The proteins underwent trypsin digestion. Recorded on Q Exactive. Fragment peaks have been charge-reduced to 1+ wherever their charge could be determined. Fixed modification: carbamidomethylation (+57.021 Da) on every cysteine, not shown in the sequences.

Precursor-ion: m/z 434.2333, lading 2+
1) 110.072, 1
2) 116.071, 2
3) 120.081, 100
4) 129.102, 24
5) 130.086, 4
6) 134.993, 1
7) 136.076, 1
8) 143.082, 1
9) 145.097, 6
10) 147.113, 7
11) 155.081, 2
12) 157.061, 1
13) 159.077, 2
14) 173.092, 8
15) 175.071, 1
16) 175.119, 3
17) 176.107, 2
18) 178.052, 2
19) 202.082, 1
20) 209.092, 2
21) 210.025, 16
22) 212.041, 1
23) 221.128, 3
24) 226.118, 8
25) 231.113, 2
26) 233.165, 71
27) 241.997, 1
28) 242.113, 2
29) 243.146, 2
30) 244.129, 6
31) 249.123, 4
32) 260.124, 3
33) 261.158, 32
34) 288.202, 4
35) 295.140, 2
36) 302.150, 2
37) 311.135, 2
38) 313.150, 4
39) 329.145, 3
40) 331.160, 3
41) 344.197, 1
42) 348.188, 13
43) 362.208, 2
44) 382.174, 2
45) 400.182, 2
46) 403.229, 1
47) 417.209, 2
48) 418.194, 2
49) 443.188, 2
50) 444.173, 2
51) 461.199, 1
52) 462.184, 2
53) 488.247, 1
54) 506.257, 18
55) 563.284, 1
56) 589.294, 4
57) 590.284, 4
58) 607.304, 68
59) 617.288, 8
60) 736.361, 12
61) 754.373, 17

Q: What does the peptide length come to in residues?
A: The peptide has 8 residues.

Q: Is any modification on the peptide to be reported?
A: No reportable modification.

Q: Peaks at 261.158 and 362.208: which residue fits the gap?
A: The match is threonine (T): gap 101.050, residue mass 101.048.

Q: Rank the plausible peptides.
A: {"LFTASSNK": "very high, 99%"}

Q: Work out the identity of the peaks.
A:
mz,ion
120.081,imm F
129.102,y1-H2O+
130.086,y1-NH3+
145.097,internal TA-CO
147.113,y1+
155.081,internal TA-H2O
157.061,internal SS-H2O
159.077,internal AS
173.092,internal TA
175.071,internal SS
202.082,internal SN
221.128,internal FT-CO
231.113,internal FT-H2O
233.165,a2+
242.113,internal TAS-H2O
243.146,b2-H2O+
244.129,y2-NH3+
249.123,internal FT
260.124,internal TAS
261.158,b2+
331.160,y3-NH3+
344.197,b3-H2O+
348.188,y3+
362.208,b3+
417.209,y4-H2O+
418.194,y4-NH3+
488.247,y5-H2O+
506.257,y5+
589.294,b6-H2O+
607.304,b6+
736.361,y7-H2O+
754.373,y7+

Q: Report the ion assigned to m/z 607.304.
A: The m/z 607.304 peak is b6+, meaning the first 6 residues (LFTASS), charge 1+.